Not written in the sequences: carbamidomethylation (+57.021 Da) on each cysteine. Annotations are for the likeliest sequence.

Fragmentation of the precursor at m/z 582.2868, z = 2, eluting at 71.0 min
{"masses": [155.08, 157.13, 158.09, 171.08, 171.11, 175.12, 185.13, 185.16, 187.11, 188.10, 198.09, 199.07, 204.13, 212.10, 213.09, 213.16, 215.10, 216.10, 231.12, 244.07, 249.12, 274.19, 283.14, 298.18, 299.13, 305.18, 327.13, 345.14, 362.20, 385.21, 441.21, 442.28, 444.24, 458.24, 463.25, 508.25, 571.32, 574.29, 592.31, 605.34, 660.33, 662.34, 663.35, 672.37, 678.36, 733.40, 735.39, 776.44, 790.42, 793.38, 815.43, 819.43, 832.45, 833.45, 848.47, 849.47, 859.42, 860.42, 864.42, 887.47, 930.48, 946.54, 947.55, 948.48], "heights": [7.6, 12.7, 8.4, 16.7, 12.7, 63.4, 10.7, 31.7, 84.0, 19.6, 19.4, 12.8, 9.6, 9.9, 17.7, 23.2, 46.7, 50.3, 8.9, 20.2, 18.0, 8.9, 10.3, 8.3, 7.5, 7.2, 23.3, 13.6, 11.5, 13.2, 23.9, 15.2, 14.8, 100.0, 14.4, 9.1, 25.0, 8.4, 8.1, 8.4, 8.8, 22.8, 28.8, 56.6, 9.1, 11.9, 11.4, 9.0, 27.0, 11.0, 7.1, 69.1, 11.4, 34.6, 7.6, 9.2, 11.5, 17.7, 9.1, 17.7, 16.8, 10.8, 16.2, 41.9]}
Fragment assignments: 175.12 is y1 +R, 458.24 is y4 +PAD, 571.32 is y5 +I, 672.37 is y6 +T, 819.43 is y7 +F, 948.48 is y8 +E, 216.10 is b2 +NT, 345.14 is b3 +E, 158.09 is y1-NH3, 441.21 is y4-NH3, 198.09 is b2-H2O, 199.07 is b2-NH3, 327.13 is b3-H2O, 188.10 is a2, 249.12 is internal FT
Possible identities:
#1 NTEFTIPADR (0.99)
Formula: C50H78N14O18
Calculated mass: 1162.5619 Da
Precursor mass error: -2.4 ppm
Bond coverage: 6 of 9
Source protein: Pyruvate ferredoxin/flavodoxin oxidoreductase family protein (SPO1873, Q5LS95)
Organism: Ruegeria pomeroyi
Neutral mass: 1162.559 Da
Order not fixed by the main ion series: N1-T2, P7-D9

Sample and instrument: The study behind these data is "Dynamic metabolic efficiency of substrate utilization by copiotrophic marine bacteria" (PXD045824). Species in the dataset: Alteromonas macleodii and Ruegeria pomeroyi DSS-3. The peptides result from digestion with trypsin. The mass spectrometer was Orbitrap Fusion.